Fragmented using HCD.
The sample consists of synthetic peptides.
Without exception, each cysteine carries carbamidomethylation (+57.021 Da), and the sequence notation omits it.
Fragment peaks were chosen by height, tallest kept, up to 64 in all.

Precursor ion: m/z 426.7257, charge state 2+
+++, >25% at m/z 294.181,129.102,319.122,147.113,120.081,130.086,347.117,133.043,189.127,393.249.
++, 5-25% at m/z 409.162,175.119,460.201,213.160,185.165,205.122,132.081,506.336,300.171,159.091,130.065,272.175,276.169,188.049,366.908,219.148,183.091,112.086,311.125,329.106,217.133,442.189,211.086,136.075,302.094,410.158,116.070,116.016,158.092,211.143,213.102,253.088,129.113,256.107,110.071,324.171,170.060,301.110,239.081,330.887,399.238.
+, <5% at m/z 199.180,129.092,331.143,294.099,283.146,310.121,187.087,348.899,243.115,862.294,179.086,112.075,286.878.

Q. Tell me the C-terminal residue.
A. Lysine, i.e. K.

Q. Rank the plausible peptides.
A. {"CWLVFK": "highly likely"}

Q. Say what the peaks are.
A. 120.08 F immonium, 129.10 y1-H2O+, 130.09 y1-NH3+, 133.04 a1+, 147.11 y1+, 159.09 W immonium, 185.17 internal LV-CO, 213.16 internal LV, 272.18 internal WL-CO, 276.17 y2-H2O+, 294.18 y2+, 300.17 internal WL, 319.12 a2+, 329.11 b2-H2O+, 347.12 b2+, 393.25 y3+, 399.24 internal WLV, 442.19 b3-H2O+, 460.20 b3+, 506.34 y4+